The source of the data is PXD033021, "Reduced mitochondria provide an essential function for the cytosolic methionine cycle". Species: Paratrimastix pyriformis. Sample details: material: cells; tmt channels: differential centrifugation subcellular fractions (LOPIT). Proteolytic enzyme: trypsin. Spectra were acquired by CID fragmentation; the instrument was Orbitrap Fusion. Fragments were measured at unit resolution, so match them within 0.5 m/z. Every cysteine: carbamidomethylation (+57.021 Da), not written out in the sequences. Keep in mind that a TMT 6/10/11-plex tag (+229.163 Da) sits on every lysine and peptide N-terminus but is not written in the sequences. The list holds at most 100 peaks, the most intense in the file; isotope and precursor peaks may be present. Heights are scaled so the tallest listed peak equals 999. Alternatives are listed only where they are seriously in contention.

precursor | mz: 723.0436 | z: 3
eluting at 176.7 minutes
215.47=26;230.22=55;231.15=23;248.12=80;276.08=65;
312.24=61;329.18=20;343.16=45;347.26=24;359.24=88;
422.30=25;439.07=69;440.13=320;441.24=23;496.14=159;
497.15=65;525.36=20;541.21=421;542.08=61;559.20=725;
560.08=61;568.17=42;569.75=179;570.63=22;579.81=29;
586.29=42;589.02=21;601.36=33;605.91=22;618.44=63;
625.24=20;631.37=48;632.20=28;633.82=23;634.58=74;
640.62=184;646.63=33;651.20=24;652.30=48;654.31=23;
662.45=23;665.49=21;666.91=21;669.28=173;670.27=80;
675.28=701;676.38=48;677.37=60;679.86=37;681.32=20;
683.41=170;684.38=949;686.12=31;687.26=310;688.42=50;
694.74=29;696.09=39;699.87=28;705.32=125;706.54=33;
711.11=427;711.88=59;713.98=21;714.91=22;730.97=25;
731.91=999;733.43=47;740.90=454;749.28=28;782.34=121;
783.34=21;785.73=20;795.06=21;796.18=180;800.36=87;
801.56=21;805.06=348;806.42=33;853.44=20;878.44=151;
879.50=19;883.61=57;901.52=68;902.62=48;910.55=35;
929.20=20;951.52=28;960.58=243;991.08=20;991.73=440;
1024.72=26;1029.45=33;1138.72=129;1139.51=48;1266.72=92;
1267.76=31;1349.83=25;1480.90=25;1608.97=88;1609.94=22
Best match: DQIYEIFQTLQPDVQT [firm, 99%]
Elemental formula: C95[13C]4H152N21[15N]O32; Monoisotopic mass: 2166.1048 Da; Error: +1.9 ppm; Matched intensity: 63%; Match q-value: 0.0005; Measured neutral mass: 2166.109 Da; Specificity: one end was not made by the enzyme
Peak labels:
248.12: y2
347.26: y3
559.20: y5
687.26: y6
800.36: y7
901.52: y8
1029.45: y9
586.29: b3
878.44: b5
991.73: b6
1138.72: b7
1266.72: b8
684.38: b9²⁺
1480.90: b10
740.90: b10²⁺
1608.97: b11
805.06: b11²⁺
960.58: b14²⁺
1024.72: b15²⁺
230.22: y2-H2O
669.28: y6-H2O
675.28: b9-H2O²⁺
731.91: b10-H2O²⁺
796.18: b11-H2O²⁺
782.34: y7-H2O or y13-H2O²⁺
560.08: y5 M+1
670.27: y6-H2O M+1
688.42: y6 M+1
879.50: b5 M+1
902.62: y8 M+1
1267.76: b8 M+1
1609.94: b11 M+1